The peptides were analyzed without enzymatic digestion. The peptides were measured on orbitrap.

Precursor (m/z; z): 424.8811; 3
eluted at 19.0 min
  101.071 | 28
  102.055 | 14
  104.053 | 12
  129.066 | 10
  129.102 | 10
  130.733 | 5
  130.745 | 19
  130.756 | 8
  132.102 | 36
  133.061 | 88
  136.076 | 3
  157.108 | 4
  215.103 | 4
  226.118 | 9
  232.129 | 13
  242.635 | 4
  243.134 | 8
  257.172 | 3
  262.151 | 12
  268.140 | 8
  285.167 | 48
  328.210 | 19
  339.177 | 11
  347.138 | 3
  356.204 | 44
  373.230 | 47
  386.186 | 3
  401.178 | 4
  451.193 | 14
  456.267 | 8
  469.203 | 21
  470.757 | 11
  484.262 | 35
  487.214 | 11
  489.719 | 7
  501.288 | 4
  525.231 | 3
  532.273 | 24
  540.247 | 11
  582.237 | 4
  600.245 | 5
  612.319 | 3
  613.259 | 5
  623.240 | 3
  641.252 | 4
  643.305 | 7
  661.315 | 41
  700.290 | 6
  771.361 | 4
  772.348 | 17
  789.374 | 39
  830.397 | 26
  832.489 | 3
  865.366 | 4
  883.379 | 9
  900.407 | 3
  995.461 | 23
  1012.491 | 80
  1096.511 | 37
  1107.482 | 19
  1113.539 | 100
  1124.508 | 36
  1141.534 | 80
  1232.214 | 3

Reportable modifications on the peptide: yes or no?
Negative.

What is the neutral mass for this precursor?
By the relation M = (m/z − 1.00728) × 3, M is 1271.621 Da.

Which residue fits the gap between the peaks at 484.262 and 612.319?
A difference of 128.057 is observed; it matches glutamine (Q), residue mass 128.059.

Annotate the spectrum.
101.071 Q immonium | 102.055 E immonium | 132.102 y(1)+ | 242.635 b(4)++ | 243.134 y(2)-H2O+ | 257.172 a(2)+ | 268.140 b(2)-NH3+ | 285.167 b(2)+ | 328.210 a(3)+ | 339.177 b(3)-NH3+ | 356.204 b(3)+ | 386.186 y(6)-H2O++ | 401.178 int ERD | 456.267 a(4)+ | 484.262 b(4)+ | 532.273 y(4)+ | 612.319 b(5)+ | 643.305 y(5)-H2O+ | 661.315 y(5)+ | 771.361 y(6)-H2O+ | 772.348 y(6)-NH3+ | 789.374 y(6)+ | 900.407 y(7)-NH3+ | 995.461 b(8)-NH3+ | 1012.491 b(8)+ | 1113.539 a(9)+ | 1124.508 b(9)-NH3+ | 1141.534 b(9)+

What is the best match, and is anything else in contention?
RQAQQERDEL
Conf.: firm, 99%

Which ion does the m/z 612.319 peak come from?
The peak at m/z 612.319 is the ion b(5)+, which here means the first 5 residues (RQAQQ), charge 1+.

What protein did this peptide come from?
Myosin-9 (MYH9, P35579), residues 1697 to 1706.